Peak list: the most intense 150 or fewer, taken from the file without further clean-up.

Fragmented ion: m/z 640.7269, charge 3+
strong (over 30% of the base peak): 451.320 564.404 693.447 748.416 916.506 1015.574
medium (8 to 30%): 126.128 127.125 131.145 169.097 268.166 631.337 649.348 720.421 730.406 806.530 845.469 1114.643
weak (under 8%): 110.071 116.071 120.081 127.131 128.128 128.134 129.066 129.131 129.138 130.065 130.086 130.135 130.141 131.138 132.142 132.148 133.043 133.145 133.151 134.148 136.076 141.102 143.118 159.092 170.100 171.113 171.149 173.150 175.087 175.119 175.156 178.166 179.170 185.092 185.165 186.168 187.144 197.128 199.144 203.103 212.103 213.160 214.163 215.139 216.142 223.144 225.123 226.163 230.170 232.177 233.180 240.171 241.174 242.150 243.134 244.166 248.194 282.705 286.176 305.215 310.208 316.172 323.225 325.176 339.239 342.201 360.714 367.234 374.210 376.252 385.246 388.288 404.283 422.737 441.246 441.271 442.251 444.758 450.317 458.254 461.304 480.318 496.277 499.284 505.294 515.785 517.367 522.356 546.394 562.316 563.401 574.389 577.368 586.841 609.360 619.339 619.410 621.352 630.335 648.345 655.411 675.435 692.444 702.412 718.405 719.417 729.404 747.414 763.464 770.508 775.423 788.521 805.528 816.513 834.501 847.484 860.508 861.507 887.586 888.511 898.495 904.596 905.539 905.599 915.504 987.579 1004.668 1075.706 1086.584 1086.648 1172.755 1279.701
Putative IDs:
1. [TMTpro]-AEGSVPAVVIEIK[TMTpro]	firm, 99%
Molecular formula: C75[13C]14H152N16[15N]4O25
Calculated monoisotopic mass: 1919.1589 Da
Precursor mass error: +0.0 ppm
Intensity explained: 90%
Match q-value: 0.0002
Source protein: Proton-coupled zinc antiporter SLC30A1 (Slc30a1, Q62720)
Location: 484-496
Organism: Rattus norvegicus
Residues whose order the peaks leave open: none
Interpreted peaks: 126.128 reporter; 127.125 reporter; 127.131 reporter; 128.128 reporter; 128.134 reporter; 129.131 reporter; 129.138 reporter; 130.135 reporter; 130.141 reporter; 131.138 reporter; 131.145 reporter; 132.142 reporter; 132.148 reporter; 133.145 reporter; 133.151 reporter; 134.148 reporter; 141.102 PA-CO internal; 143.118 AV-CO internal; 169.097 PA internal; 170.100 PA internal M+1; 171.113 AV internal; 171.149 VV-CO internal; 185.165 VI-CO internal; 186.168 VI-CO internal M+1; 197.128 VP internal; 199.144 VV internal; 213.160 VI internal; 214.163 VI internal M+1; 215.139 IE-CO internal; 216.142 IE-CO internal M+1; 225.123 IE-H2O internal; 226.163 y1++; 243.134 IE internal; 268.166 VPA internal; 282.705 y2++; 305.215 tag ion; 342.201 VIE internal; 367.234 VPAV internal; 376.252 b1; 441.271 VVIE internal; 451.320 y1; 480.318 PAVVI internal; 505.294 b2; 546.394 y2-H2O; 562.316 b3; 564.404 y2; 609.360 PAVVIE internal; 621.352 a4; 631.337 b4-H2O; 649.348 b4; 675.435 y3-H2O; 693.447 y3; 720.421 a5; 730.406 b5-H2O; 748.416 b5; 788.521 y4-H2O; 806.530 y4; 845.469 b6; 887.586 y5-H2O; 888.511 a7; 898.495 b7-H2O; 905.599 y5; 916.506 b7; 987.579 a8; 1004.668 y6; 1015.574 b8; 1075.706 y7; 1086.648 a9; 1114.643 b9; 1172.755 y8

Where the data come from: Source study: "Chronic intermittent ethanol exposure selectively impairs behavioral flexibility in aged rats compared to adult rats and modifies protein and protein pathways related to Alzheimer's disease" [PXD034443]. organism=Rattus norvegicus. Proteins were cut into peptides with trypsin. Mass spectrometer used: Q Exactive HF.